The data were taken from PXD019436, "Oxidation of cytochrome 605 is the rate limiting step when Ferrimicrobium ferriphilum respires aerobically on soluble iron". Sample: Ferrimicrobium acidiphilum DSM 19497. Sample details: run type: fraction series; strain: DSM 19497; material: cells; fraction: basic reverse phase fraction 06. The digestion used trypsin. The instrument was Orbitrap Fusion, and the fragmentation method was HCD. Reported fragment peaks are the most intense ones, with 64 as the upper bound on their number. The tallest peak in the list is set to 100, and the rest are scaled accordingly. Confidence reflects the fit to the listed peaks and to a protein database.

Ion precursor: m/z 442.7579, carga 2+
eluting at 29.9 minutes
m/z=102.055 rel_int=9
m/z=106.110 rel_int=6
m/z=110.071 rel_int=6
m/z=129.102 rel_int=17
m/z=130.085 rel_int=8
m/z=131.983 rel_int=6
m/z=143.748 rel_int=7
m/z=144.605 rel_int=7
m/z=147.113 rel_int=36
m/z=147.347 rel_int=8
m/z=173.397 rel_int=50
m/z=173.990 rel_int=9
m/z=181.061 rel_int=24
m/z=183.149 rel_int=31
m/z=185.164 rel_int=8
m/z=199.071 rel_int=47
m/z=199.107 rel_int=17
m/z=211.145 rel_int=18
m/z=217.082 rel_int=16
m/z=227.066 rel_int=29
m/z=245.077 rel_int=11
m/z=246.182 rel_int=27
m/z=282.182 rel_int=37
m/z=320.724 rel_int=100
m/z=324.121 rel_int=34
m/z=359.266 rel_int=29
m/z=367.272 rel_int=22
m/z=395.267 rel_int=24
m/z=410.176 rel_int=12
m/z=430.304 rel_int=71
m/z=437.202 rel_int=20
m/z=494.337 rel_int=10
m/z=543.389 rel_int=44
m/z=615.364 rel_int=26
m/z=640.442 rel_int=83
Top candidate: EDPLAIVK
P(correct): 0.99
Modified residues: none | Mass error: -0.3 ppm | Cleavages seen: 6 of 7 | Protein match: Alcohol dehydrogenase (adh, A0A0D8FW70) | Taxon: Ferrimicrobium acidiphilum | Order taken from the database: E1-D2
Explained peaks: 102.06 a1, 129.10 y1-H2O, 130.09 y1-NH3, 147.11 y1, 183.15 internal PL-CO, 211.15 internal PL, 217.08 a2, 227.07 b2-H2O, 245.08 b2, 246.18 y2, 282.18 internal PLA, 320.72 y6++, 324.12 b3-H2O, 359.27 y3, 395.27 internal PLAI, 430.30 y4, 437.20 b4-H2O, 494.34 internal PLAIV, 543.39 y5, 640.44 y6